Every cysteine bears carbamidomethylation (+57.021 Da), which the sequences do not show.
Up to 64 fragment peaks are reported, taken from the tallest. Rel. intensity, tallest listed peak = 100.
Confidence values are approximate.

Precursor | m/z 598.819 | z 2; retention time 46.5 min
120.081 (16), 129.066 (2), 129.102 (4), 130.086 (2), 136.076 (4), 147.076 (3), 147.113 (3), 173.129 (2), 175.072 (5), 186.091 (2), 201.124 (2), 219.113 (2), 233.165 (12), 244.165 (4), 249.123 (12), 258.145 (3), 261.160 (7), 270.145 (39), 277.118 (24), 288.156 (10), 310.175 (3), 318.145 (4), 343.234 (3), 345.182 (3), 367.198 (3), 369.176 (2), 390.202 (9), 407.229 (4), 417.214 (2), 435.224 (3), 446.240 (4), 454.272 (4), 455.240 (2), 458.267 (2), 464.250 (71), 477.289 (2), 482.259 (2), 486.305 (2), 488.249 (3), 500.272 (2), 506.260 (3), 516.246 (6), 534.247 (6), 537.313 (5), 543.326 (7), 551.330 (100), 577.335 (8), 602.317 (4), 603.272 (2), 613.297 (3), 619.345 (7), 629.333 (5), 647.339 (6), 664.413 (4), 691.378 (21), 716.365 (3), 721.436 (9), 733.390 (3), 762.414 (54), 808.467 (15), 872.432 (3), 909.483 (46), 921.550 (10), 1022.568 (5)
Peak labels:
imm. F	120.081
y1-H2O+	129.102
y1-NH3+	130.086
imm. Y	136.076
a2+	147.076
y1+	147.113
internal SL-CO	173.129
b2+	175.072
internal SL	201.124
internal FA	219.113
internal LF-CO	233.165
internal LF	261.160
b3-H2O+	270.145
b3+	288.156
y2+	310.175
internal PGY	318.145
y3+	367.198
a4+	407.229
b4-H2O+	417.214
b4+	435.224
y4-H2O+	446.240
y8++	455.240
y4+	464.250
b5-H2O+	488.249
b5+	506.260
y5+	577.335
b6-NH3+	603.272
y6+	691.378
b7-NH3+	716.365
b7+	733.390
y7+	762.414
y8+	909.483
y9+	1022.568
Candidate: SSLFANIPGYK
Posterior probability: 99%
Molecular formula: C56H85N13O16 | Theoretical neutral mass: 1195.6237 Da | Bond coverage: 9 of 10 | Protein match: Ubiquitin-like modifier-activating enzyme ATG7 (ATG7, O95352) | Protein positions: 537-547 | Protein's organism: Homo sapiens | Precursor neutral mass: 1195.623 Da | Order taken from the database: none

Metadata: Biological source: Homo sapiens. The spectra were recorded with HCD fragmentation.